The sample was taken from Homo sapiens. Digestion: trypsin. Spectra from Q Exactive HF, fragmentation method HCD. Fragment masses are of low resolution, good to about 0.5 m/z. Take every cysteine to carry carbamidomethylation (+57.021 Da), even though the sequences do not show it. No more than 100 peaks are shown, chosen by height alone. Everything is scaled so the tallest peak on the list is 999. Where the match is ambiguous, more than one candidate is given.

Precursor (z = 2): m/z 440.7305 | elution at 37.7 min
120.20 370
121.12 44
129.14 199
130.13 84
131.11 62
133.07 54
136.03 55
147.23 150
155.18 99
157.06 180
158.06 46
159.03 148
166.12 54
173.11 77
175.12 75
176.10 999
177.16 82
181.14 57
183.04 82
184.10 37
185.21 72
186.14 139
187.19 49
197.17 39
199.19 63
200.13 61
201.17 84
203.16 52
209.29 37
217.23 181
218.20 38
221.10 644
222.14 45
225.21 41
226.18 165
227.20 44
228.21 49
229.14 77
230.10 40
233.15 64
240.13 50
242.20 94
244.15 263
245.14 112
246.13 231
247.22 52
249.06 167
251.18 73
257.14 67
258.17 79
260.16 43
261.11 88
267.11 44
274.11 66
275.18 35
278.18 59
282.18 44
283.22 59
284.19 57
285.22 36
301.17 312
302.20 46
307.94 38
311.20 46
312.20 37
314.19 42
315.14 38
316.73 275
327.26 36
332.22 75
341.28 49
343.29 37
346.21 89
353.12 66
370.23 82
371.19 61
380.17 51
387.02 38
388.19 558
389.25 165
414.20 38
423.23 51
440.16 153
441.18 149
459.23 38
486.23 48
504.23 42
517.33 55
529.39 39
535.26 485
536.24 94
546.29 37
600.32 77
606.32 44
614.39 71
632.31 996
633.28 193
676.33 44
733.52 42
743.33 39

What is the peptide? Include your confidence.
FTPFSGPK 99%

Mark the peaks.
y1 +K at 147.23 | y2 +P at 244.15 | y3 +G at 301.17 | y4 +S at 388.19 | y5 +F at 535.26 | y6 +P at 632.31 | y6^2 at 316.73 | b2 +FT at 249.06 | b3 +P at 346.21 | y1-H2O at 129.14 | y2-H2O at 226.18 | y4-H2O at 370.23 | a2 at 221.10 | y4+i at 389.25 | y5+i at 536.24 | y6+i at 633.28